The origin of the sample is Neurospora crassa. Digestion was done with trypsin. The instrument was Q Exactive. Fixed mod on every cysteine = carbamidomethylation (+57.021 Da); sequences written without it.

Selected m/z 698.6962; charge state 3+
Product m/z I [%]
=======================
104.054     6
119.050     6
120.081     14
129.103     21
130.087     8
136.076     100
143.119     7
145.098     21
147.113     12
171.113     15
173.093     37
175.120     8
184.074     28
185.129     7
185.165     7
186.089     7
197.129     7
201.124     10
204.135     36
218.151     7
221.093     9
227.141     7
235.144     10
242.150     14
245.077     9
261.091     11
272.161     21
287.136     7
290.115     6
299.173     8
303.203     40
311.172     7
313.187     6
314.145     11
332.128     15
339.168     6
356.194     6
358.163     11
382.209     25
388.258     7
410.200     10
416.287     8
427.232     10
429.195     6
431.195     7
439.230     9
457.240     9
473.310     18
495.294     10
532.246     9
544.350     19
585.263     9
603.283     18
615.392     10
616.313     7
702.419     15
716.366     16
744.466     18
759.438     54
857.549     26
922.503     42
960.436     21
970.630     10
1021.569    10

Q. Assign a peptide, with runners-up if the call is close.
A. TAVMEALEDIVYGSAAGIVGK - 99%

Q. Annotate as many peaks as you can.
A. 147.113 y1, 204.135 y2, 303.203 y3, 416.287 y4, 473.310 y5, 544.350 y6, 615.392 y7, 702.419 y8, 759.438 y9, 922.503 y10, 1021.569 y11, 173.093 b2, 272.161 b3, 532.246 b5, 603.283 b6, 716.366 b7, 960.436 b9, 129.103 y1-H2O, 130.087 y1-NH3, 145.098 a2, 143.119 int(AV-CO), 171.113 int(AV), 185.129 int(AL), 221.093 int(YG), 242.150 int(AGI), 245.077 int(ED), 261.091 int(ME), 287.136 int(GSAA), 313.187 int(AAGI), 332.128 int(MEA), 358.163 int(LED), 431.195 int(AVME), 104.054 immonium M, 136.076 immonium Y

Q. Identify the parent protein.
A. Amino-acid transporter arg-13 (arg-13, Q01356), residues 37 to 57.